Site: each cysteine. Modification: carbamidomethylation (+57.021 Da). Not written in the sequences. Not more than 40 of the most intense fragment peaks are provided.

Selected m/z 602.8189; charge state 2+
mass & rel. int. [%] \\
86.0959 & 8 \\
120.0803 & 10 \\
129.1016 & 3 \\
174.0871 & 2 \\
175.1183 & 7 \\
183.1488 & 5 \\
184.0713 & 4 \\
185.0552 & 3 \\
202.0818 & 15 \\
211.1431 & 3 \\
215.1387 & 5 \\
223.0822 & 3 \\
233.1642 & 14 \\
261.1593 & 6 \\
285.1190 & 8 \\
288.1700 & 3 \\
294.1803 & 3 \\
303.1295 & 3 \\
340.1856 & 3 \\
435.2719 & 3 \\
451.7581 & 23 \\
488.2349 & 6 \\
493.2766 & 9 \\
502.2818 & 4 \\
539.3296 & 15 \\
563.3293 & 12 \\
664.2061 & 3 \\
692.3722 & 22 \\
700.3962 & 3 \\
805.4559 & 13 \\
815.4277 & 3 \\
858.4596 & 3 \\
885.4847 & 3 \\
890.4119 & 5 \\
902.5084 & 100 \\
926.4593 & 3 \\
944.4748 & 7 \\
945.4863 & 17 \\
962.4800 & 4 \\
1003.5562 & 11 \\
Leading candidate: NSTPLEQFLR (99%)
Modified residues: none; Molecular formula: C53H85N15O17; Theoretical neutral mass: 1203.6248 Da; Precursor mass error: -1.3 ppm; Explained intensity: 78%; Observed mass: 1203.623 Da
Assignments: 86.0959 (imm. L/I) | 120.0803 (imm. F) | 174.0871 (a2) | 175.1183 (y1) | 183.1488 (int(PL-CO)) | 184.0713 (b2-H2O) | 185.0552 (b2-NH3) | 202.0818 (b2) | 211.1431 (int(PL)) | 233.1642 (int(FL-CO)) | 261.1593 (int(FL)) | 285.1190 (b3-H2O) | 303.1295 (b3) | 340.1856 (int(PLE)) | 435.2719 (y3) | 451.7581 (y7++) | 493.2766 (y8-H2O++) | 502.2818 (y8++) | 563.3293 (y4) | 692.3722 (y5) | 805.4559 (y6) | 885.4847 (y7-NH3) | 902.5084 (y7) | 1003.5562 (y8)

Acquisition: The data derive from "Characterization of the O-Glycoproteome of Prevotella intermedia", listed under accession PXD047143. The sample was obtained from Prevotella intermedia ATCC 25611 = DSM 20706. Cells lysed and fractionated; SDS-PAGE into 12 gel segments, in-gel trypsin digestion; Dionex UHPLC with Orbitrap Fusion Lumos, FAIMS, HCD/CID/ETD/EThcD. For digestion, trypsin was used. Instrument: Orbitrap Fusion Lumos.